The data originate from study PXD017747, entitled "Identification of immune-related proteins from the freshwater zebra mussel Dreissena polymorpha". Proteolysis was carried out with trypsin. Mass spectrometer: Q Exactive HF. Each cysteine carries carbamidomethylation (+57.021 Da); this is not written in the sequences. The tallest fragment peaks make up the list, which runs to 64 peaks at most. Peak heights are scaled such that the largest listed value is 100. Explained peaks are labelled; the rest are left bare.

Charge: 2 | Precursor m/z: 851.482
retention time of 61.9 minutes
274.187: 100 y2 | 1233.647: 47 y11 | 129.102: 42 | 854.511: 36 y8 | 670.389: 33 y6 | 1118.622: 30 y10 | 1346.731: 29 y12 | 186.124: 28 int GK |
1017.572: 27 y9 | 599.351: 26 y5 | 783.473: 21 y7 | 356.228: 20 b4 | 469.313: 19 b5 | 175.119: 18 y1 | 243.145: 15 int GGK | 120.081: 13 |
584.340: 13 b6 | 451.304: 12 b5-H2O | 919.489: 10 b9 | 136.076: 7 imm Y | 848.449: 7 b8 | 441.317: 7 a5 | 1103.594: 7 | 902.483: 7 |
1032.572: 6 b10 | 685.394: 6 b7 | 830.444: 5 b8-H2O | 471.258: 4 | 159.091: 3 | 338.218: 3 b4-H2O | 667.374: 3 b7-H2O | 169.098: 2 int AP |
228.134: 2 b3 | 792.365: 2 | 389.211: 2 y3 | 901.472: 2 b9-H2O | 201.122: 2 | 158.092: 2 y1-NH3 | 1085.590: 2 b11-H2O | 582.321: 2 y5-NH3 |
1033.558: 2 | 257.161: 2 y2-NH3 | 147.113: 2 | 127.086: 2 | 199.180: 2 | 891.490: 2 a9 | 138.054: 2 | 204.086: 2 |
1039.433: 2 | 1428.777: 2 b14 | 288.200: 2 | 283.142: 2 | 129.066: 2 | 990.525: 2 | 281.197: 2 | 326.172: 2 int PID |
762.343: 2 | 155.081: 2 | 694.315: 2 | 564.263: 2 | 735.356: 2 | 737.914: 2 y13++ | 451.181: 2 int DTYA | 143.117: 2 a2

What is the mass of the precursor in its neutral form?
The m/z less the proton mass (1.00728), all multiplied by 2, is 1700.949 Da.

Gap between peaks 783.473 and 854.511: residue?
The match is alanine (A): gap 71.038, residue mass 71.037.

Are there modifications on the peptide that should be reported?
No, none.

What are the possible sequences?
LGGKLDTYAIAPIDVR
Match probability: 99%

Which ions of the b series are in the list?
b3, b4, b5, b6, b7, b8, b9, b10 and b14.

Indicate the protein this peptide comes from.
Macroglobulin domain-containing protein (DPMN_187125, A0A9D4DNF5), residues 61 to 76.

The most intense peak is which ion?
The m/z 274.187 peak is y2, meaning the last 2 residues (VR), charge 1+.

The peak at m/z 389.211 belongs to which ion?
m/z 389.211 represents y3, namely the last 3 residues (DVR), charge 1+.